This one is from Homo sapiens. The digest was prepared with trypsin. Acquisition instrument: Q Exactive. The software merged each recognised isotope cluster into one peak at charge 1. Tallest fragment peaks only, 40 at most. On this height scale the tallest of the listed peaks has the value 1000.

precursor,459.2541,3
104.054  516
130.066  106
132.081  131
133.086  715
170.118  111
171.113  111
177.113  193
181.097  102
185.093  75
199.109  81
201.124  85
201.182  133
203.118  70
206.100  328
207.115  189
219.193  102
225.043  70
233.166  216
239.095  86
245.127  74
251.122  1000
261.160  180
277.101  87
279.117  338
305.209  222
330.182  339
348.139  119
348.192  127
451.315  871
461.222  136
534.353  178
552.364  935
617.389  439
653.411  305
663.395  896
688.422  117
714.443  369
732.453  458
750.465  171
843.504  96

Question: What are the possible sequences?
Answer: MFLSFPTTK[iTRAQ8plex]
Certainty: 0.99

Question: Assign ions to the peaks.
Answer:
M immonium 104.05
int(PT-CO) 171.11
int(PT-H2O) 181.10
int(PT) 199.11
int(LS) 201.12
int(FL-CO) 233.17
int(FP) 245.13
a2 251.12
int(FL) 261.16
b2 279.12
cleaved tag 305.21
int(FLS-H2O) 330.18
int(FLS) 348.19
y1 451.32
b4-H2O 461.22
y2-H2O 534.35
y2 552.36
y3 653.41
y4-H2O 732.45
y4 750.47

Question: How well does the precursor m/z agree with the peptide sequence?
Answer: Computed m/z 459.2581, giving -8.7 ppm error.

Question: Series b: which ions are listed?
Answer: b2.

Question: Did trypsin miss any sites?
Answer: Missed cleavages: none.

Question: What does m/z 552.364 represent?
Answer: m/z 552.364 is due to y2, that is, the last 2 residues (TK), charge 1+.